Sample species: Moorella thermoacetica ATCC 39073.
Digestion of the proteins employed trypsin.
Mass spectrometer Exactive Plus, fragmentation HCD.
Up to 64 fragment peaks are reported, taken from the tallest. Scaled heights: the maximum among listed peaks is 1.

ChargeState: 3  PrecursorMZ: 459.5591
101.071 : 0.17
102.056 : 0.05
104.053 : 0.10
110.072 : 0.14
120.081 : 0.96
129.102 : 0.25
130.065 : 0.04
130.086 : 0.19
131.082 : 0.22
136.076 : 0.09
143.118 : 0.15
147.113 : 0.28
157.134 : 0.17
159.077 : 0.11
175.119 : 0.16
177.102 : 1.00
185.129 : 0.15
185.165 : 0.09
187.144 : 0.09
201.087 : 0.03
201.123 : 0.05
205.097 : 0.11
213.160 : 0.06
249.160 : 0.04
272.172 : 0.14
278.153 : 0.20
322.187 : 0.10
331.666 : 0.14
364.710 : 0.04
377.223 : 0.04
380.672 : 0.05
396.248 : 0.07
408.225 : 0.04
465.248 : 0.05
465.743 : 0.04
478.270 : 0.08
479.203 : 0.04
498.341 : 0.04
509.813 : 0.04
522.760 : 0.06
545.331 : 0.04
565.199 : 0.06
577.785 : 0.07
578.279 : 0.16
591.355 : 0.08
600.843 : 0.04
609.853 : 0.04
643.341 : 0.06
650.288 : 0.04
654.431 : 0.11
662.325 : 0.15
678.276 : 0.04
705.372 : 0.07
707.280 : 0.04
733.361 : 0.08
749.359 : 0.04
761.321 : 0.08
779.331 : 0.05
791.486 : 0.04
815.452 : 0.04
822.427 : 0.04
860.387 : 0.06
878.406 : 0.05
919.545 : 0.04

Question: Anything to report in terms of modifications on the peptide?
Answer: Nope.

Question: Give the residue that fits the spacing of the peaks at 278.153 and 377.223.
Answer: That is a gap of 99.070, so it matches valine (V) (residue mass 99.068).

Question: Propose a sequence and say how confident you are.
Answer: GFQDNSHLTVMK - 0.99

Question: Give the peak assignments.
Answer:
- y_1, 147.113
- y_2, 278.153
- y_3, 377.223
- y_4, 478.270
- y_5, 591.355
- y_6^2, 364.710
- y_7, 815.452
- y_7^2, 408.225
- y_8^2, 465.248
- y_9^2, 522.760
- b_2, 205.097
- y_1-H2O, 129.102
- y_1-NH3, 130.086
- y_10-H2O^2, 577.785
- y_10-NH3^2, 578.279
- a_2, 177.102
- int TV, 201.123
- imm(Q), 101.071
- imm(M), 104.053
- imm(H), 110.072
- imm(F), 120.081

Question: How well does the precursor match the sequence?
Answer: With a calculated m/z of 459.5591, the error comes to 0.0 ppm.

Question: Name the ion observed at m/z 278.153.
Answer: m/z 278.153, ion y_2, the last 2 residues (MK), charge 1+.

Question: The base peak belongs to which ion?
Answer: That peak, m/z 177.102, is a_2: the first 2 residues (GF), charge 1+, minus CO.